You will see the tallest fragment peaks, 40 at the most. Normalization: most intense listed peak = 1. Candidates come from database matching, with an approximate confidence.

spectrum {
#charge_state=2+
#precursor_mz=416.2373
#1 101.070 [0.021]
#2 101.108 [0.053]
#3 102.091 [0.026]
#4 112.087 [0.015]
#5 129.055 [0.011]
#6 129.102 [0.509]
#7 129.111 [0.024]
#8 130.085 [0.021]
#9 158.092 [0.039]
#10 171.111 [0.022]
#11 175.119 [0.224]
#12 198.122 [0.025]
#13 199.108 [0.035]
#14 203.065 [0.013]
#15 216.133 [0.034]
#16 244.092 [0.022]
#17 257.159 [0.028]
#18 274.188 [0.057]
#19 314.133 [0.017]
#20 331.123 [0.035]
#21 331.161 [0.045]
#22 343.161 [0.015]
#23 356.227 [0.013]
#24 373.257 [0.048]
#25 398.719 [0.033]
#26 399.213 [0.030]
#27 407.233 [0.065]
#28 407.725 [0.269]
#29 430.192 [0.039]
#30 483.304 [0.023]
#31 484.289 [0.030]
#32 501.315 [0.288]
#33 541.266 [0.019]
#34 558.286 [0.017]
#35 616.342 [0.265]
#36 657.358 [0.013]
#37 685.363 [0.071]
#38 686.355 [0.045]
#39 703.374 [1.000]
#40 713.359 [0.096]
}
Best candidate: KSDQVVR
How sure: firm, 99%
Molecular formula: C34H62N12O12; Calculated monoisotopic mass: 830.4610 Da; Precursor error: -1.2 ppm; Explained intensity: 78%; Cleavages seen: 6 of 6; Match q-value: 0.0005; Protein match: Large ribosomal subunit protein uL1 (rplA, Q2SU16); Location: 54-60; Taxon: Burkholderia thailandensis
Fragment matches: {"immonium Q": 101.070, "a1": 101.108, "immonium R-NH3": 112.087, "y1-NH3": 158.092, "y1": 175.119, "b2-H2O": 198.122, "b2-NH3": 199.108, "internal-SD": 203.065, "b2": 216.133, "internal-DQ": 244.092, "y2-NH3": 257.159, "y2": 274.188, "b3-NH3": 314.133, "internal-SDQ": 331.123, "b3": 331.161, "internal-DQV": 343.161, "y3-NH3": 356.227, "y3": 373.257, "p-H2O²⁺": 407.233, "p-NH3²⁺": 407.725, "internal-SDQV": 430.192, "y4-H2O": 483.304, "y4-NH3": 484.289, "y4": 501.315, "b5-NH3": 541.266, "b5": 558.286, "y5": 616.342, "b6": 657.358, "y6-H2O": 685.363, "y6": 703.374}

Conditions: Species in the dataset: Homo sapiens and Burkholderia thailandensis. Sample conditions: extract: total lysate (input); fraction: gel band 9. Cleaved with trypsin. The data come from Q Exactive.